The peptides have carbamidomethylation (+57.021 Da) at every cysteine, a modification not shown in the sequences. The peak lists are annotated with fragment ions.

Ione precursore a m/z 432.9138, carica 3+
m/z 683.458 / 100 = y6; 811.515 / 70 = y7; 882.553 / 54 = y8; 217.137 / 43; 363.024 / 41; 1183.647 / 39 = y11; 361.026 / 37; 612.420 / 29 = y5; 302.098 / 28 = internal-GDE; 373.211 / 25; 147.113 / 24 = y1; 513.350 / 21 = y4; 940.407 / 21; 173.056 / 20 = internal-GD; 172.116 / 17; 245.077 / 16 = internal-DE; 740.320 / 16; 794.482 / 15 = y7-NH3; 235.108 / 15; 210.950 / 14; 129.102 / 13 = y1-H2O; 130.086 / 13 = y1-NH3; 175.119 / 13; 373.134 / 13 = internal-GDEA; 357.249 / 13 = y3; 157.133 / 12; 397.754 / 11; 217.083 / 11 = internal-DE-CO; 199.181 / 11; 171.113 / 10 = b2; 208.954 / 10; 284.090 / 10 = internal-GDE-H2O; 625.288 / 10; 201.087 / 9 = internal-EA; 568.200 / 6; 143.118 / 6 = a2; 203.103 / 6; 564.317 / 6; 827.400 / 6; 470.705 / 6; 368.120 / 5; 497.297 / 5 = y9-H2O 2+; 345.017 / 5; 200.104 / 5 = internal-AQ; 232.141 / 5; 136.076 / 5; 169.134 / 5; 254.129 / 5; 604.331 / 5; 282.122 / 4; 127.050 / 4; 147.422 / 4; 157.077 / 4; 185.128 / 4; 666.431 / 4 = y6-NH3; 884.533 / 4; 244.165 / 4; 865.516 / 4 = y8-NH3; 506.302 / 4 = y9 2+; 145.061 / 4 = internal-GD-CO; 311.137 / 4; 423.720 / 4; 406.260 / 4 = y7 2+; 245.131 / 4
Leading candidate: LGDEAQAVRPLK, probability 99%
Formula: C56H97N17O18
Intensity explained: 58%
Bond coverage: 10 of 11
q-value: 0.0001
Protein match: Uncharacterized protein LOC113494126 isoform X1 (LOC113494126, A0A7E5VIJ3)
Location: 859-870
Neutral mass: 1295.720 Da
Order taken from the database: P10-L11

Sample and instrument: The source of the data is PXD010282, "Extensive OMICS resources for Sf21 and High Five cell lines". Species in the dataset: Spodoptera frugiperda and Trichoplusia ni. The sample: strain: High Five; material: cells; extract: tryptic peptides, high pH reversed-phase prefractionated; method: MaxQuant Andromeda peak list, HCD FTMS. Proteolysis was carried out with trypsin. Charge deconvolution was applied to those fragments whose charge was readable.